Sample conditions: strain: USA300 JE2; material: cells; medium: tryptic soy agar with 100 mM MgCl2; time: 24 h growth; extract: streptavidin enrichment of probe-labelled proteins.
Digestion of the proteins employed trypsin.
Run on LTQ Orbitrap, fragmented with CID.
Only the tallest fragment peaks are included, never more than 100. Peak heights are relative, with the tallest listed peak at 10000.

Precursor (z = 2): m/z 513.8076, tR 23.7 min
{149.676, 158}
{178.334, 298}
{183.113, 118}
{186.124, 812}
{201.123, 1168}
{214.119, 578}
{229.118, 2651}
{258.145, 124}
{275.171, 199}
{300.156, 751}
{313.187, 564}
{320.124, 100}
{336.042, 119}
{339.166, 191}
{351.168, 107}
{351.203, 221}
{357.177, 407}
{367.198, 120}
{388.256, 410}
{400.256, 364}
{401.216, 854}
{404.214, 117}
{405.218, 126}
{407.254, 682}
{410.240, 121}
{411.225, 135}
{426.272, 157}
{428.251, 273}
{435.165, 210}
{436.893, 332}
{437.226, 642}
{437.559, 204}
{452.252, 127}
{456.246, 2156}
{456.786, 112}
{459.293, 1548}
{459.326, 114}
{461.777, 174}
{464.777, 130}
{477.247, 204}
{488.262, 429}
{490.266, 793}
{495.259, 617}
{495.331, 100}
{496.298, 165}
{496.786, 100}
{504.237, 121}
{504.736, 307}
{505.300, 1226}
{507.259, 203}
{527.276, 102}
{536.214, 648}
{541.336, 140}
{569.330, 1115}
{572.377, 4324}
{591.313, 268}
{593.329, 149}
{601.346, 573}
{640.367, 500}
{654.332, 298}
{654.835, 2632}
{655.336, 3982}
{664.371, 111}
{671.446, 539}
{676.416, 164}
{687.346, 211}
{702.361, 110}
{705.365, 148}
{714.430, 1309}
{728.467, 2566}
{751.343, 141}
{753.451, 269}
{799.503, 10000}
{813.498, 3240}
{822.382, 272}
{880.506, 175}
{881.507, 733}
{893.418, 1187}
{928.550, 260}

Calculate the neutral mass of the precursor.
Evaluating 2 × (m/z − 1.00728) gives 1025.601 Da.

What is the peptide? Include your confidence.
NVVLIHGFK, probability 0.99

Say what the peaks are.
351.203 y3+ +GFK
488.262 y4+ +H
601.346 y5+ +I
714.430 y6+ +L
813.498 y7+ +V
407.254 y7++
456.786 y8++ +V
214.119 b2+ +NV
313.187 b3+ +V
426.272 b4+ +L
676.416 b6+ +IH
880.506 b8+ +GF
186.124 a2+
505.300 p-NH3++

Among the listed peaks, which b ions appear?
b2, b3, b4, b6 and b8.

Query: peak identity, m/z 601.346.
Identity of m/z 601.346: y5+ - the last 5 residues (IHGFK), charge 1+.

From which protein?
YdhG-like domain-containing protein (TMSFP482_23180, A0A5S9C746), residues 54 to 62 (shared; other genes: 9).